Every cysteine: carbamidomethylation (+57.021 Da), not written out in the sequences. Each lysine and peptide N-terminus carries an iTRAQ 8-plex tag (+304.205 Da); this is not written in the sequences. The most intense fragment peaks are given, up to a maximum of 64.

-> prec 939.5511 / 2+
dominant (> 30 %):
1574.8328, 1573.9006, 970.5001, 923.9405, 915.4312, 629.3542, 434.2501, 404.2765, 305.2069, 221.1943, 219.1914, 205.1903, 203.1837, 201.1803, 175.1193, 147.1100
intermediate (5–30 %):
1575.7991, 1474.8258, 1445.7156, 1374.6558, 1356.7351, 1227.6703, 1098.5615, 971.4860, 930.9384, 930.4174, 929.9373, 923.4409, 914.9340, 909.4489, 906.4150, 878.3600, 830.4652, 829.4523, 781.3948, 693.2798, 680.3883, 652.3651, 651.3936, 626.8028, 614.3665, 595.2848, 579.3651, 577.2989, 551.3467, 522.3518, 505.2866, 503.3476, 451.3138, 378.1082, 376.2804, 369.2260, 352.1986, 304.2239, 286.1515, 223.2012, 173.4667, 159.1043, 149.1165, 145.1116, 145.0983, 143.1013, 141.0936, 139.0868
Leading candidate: VFEKDEAK
Est. probability: 0.99
Mods: only the fixed ones
Chemical formula: C64[13C]21H140N19[15N]3O24
Calculated mass: 1877.1026 Da
Mass error: -8.0 ppm
Intensity explained: 14%
Assignments:
404.28  b1
451.31  y1
376.28  a1
551.35  b2
680.39  b3
651.39  y3
522.35  y2
1474.83  y7
614.37  b5(2+)

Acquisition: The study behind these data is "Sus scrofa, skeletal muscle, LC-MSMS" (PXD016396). Organism: Sus scrofa domesticus. Sample details: run type: fraction series; strain: Duroc x Landrace x Large White crossbred; material: longissimus dorsi skeletal muscle; multiplexed diets: control (1.31% lysine), lysine deficiency (0.83% lysine), lysine rescue, pooled reference; fraction: 8. Proteolytic enzyme: trypsin. Instrument = Orbitrap Fusion; fragmentation = HCD.